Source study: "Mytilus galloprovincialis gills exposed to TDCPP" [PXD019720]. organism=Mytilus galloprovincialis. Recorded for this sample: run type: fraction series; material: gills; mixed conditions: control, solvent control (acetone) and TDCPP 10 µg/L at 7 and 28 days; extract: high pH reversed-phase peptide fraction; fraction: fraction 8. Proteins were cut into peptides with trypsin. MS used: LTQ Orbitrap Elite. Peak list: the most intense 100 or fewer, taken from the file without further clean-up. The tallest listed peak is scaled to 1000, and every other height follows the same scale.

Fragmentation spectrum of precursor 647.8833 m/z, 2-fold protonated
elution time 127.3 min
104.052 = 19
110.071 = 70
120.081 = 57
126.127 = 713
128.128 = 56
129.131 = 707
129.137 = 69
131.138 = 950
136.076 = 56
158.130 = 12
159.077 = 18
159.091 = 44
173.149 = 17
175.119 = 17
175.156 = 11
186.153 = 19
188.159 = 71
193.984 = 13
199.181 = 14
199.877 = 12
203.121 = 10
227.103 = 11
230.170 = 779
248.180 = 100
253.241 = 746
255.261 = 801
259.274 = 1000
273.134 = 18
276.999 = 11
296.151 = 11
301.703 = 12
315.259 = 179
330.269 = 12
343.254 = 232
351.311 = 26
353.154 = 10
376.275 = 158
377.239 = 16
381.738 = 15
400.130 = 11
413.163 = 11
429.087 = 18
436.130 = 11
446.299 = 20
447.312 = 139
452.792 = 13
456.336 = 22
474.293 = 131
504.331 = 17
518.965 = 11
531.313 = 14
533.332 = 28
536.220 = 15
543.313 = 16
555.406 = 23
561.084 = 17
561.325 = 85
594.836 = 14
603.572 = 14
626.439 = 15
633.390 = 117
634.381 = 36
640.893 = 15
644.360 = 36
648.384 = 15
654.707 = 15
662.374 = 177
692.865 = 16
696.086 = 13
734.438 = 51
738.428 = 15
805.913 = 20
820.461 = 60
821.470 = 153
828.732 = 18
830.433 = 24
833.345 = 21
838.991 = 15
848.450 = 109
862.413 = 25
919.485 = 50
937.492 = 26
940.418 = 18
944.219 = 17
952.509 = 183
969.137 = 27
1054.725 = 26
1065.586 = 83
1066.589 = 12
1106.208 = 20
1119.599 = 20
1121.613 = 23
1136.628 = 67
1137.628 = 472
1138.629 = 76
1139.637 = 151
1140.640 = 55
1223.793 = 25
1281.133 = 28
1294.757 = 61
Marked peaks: 376.275 [y1 +K[TMT6plex]]; 447.312 [y2 +A]; 633.390 [y3 +W]; 734.438 [y4 +T]; 821.470 [y5 +S]; 952.509 [y6 +M]; 343.254 [b1 +[TMT6plex]-L]; 474.293 [b2 +M]; 561.325 [b3 +S]; 662.374 [b4 +T]; 848.450 [b5 +W]; 919.485 [b6 +A]; 543.313 [b3-18]; 644.360 [b4-18]; 830.433 [b5-18]; 315.259 [a1]; 446.299 [a2]; 533.332 [a3]; 634.381 [a4]; 820.461 [a5]; 1294.757 [parent]; 104.052 [imm(M)]; 159.091 [imm(W)]; 230.170 [tag ion]; 126.127 [reporter]; 128.128 [reporter]; 129.131 [reporter]; 129.137 [reporter]; 131.138 [reporter]
What it could be:
#1 [TMT6plex]-LMSTWAK[TMT6plex]: confident
Elemental formula: C54[13C]8H101N11[15N]2O14S; Theoretical neutral mass: 1293.7521 Da; Mass error: -0.0 ppm; Share of listed intensity explained: 53%; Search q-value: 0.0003; Organism: Mytilus galloprovincialis